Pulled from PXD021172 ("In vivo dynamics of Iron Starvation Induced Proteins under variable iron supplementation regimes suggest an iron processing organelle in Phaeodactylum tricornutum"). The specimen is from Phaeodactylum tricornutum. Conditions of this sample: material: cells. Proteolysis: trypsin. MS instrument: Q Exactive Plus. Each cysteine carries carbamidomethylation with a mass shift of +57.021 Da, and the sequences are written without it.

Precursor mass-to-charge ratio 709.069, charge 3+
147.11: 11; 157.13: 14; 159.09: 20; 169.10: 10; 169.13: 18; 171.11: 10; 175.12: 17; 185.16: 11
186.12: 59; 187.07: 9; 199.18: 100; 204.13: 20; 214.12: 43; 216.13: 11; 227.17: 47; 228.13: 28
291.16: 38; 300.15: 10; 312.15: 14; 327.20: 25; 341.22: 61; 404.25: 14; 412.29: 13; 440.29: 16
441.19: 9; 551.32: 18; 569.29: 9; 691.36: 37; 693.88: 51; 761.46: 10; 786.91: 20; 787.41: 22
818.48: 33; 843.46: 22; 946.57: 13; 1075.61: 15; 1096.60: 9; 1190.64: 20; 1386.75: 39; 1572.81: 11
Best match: not identified